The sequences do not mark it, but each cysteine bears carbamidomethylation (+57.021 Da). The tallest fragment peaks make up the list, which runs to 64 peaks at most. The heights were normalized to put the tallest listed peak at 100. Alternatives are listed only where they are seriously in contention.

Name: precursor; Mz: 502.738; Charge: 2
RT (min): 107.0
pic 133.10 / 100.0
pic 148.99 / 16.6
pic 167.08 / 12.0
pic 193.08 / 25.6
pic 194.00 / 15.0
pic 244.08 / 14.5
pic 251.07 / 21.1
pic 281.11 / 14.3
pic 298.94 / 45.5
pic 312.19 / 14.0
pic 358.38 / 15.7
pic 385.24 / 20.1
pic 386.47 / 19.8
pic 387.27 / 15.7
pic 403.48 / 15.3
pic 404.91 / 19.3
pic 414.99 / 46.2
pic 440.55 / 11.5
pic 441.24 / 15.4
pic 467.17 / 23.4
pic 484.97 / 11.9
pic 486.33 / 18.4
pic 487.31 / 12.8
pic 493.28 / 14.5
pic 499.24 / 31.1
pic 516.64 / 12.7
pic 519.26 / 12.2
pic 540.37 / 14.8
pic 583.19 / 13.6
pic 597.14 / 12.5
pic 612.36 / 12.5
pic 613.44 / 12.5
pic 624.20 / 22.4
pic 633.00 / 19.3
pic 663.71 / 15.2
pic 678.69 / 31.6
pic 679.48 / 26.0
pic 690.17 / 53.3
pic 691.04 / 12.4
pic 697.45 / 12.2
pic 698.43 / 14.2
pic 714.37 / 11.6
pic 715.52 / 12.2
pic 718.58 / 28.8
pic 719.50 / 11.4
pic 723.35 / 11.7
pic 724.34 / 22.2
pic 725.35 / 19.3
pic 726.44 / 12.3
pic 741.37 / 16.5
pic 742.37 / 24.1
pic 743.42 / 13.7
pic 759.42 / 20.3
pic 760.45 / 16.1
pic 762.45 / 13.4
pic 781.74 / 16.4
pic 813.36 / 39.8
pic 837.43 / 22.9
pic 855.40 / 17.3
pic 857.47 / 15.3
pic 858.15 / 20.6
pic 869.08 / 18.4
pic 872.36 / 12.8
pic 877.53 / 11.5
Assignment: ENLESWLN
Confidence: 0.80
Precursor neutral mass: 1003.461 Da
Labelled peaks: y1 (133.10), y4 (519.26), b2 (244.08), b4 (486.33), b6 (759.42), b7 (872.36), b6-H2O (741.37), b6-NH3 (742.37), b7-NH3 (855.40), b6-NH3 isotope (743.42)

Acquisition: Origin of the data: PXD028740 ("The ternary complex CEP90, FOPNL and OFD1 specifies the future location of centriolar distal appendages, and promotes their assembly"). In terms of species, the sample is from Homo sapiens. Sample conditions: strain: HEK293 Flp-In T-REx; material: centrosome-nucleus complexes; extract: streptavidin pull-down (BioID). Proteolysis was carried out with trypsin. Instrument used: Orbitrap Fusion. Fragmentation used: CID. Fragment m/z values are accurate only to about 0.5.